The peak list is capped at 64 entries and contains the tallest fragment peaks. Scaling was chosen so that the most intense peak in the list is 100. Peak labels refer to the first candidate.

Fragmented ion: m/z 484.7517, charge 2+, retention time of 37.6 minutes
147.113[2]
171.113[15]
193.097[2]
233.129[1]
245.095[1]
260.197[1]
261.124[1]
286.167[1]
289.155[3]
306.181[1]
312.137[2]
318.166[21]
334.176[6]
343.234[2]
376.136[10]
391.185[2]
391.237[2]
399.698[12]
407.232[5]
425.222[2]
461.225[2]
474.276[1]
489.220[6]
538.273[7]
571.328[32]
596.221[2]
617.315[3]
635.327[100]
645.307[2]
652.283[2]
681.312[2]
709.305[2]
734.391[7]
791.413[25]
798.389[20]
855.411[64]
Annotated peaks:
147.11 y1+
171.11 b2+
260.20 y2+
261.12 y4-NH3++
286.17 y5-CH4SO++
306.18 a3+
318.17 y5++
334.18 b3+
343.23 y3-CH4SO+
376.14 internal PMM(+15.99)
391.19 y6-NH3++
399.70 y6++
407.23 y3+
474.28 y4-CH4SO+
489.22 internal PMM(+15.99)I
538.27 y4+
571.33 y5-CH4SO+
635.33 y5+
645.31 b6-CH4SO+
681.31 a6+
709.31 b6+
734.39 y6-CH4SO+
791.41 y7-CH4SO+
798.39 y6+
855.41 y7+
Likeliest peptide: IGYPMM(+15.99)IK
Assignment confidence: possible, 60%
Close rivals: IGYPM(+15.99)MIK [possible, 40%]
Protein match: Acetyl-CoA carboxylase ACC1 (ACC1, S8FE00)
Residues: 520-527
Protein's organism: Toxoplasma gondii

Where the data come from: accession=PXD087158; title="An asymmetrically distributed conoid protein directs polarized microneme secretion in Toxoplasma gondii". The material is from Toxoplasma gondii ME49. Sample details: extract: streptavidin enrichment of biotinylated proteins, in-gel tryptic digest. Enzyme: trypsin.